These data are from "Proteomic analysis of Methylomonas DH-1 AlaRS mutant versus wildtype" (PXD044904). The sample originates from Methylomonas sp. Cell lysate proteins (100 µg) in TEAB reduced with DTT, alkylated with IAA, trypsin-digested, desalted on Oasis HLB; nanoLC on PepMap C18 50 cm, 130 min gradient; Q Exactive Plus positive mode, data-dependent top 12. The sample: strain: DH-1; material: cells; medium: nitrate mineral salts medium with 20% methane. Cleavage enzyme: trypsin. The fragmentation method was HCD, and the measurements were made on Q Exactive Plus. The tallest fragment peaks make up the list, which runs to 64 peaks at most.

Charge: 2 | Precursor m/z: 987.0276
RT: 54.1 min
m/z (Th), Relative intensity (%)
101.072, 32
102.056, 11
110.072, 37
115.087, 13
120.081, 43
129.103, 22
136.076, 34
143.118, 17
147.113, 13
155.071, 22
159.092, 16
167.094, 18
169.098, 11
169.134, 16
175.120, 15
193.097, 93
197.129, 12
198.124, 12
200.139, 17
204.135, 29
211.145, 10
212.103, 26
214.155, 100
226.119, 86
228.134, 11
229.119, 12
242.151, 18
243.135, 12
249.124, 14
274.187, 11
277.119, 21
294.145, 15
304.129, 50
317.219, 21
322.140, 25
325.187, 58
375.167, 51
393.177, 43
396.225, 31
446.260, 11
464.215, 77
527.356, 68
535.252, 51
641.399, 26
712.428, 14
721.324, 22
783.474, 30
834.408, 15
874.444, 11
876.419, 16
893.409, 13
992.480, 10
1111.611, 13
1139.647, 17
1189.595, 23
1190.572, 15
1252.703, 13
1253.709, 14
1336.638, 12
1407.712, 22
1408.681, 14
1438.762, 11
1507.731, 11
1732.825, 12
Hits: {"(+57.02)-YTAAAWLENIAANPLLGK": 0.75}
Measured neutral mass: 1972.041 Da
Peak assignments:
147.113 → y1
204.135 → y2
317.219 → y3
527.356 → y5
641.399 → y6
783.474 → y8
1139.647 → y11
322.140 → b2
393.177 → b3
464.215 → b4
535.252 → b5
721.324 → b6
834.408 → b7
129.103 → y1-H2O
304.129 → b2-H2O
375.167 → b3-H2O
193.097 → a1
294.145 → a2
200.139 → internal NI-CO
211.145 → internal PL
212.103 → internal NP
228.134 → internal NI
243.135 → internal LE
325.187 → internal NPL
396.225 → internal ANPL
102.056 → Imm-E
136.076 → Imm-Y
159.092 → Imm-W